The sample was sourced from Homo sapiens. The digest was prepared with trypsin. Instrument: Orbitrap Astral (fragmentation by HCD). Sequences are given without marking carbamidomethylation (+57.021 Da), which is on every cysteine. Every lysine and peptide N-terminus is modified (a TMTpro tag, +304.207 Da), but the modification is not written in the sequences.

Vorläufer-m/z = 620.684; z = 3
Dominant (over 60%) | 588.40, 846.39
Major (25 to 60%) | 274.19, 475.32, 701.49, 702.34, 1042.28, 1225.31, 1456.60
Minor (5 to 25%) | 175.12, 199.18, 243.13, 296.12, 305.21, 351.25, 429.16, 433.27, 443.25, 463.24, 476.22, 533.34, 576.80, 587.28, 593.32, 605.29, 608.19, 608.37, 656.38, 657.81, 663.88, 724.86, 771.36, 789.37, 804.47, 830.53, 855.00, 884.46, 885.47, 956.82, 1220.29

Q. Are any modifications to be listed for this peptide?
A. No reportable modification.

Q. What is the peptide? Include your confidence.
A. AVLLEALGSPSEDVR (99%)

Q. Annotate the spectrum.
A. y8 at 846.39, b3 at 588.40, b2 at 475.32, b4 at 701.49, y6 at 702.34, y2 at 274.19, intact tag at 305.21, y1 at 175.12, PSED internal at 429.16, y7 at 789.37, LE internal at 243.13, y7-H2O at 771.36, b5 at 830.53, y5-H2O at 587.28, y5 at 605.29

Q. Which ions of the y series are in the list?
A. y1, y2, y5, y6, y7 and y8.